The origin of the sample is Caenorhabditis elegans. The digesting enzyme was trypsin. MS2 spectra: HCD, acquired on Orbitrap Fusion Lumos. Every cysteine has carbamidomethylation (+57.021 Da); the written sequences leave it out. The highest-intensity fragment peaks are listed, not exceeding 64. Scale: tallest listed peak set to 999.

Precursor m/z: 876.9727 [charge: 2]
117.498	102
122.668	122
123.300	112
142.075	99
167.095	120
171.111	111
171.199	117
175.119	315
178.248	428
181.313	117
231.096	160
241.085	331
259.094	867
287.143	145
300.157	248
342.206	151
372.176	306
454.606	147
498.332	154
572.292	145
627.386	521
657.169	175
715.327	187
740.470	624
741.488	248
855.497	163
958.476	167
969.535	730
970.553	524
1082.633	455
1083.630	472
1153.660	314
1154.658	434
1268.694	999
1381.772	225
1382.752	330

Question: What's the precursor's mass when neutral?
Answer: 1751.931 Da, where the mass equals 2 times (m/z − 1.00728).

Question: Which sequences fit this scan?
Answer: EEIIDALNDLPELIR
Chance of being right: 99%
Runners-up: none

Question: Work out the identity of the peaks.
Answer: y1 at 175.119, a2 at 231.096, b2-H2O at 241.085, b2 at 259.094, int. IDA at 300.157, int. IID at 342.206, b3 at 372.176, y5 at 627.386, y6 at 740.470, y7 at 855.497, y8 at 969.535, y9 at 1082.633, y9 M+1 at 1083.630, y10 at 1153.660, y10 M+1 at 1154.658, y11 at 1268.694, y12 at 1381.772

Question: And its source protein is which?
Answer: glutamine--fructose-6-phosphate transaminase (isomerizing) (gfat-1, Q19130), residues 547 to 561.

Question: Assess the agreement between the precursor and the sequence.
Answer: Taking 876.9725 as the calculated m/z, the error equals +0.2 ppm.

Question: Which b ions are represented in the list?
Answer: b2 and b3.

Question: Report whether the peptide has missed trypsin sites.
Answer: Zero missed sites.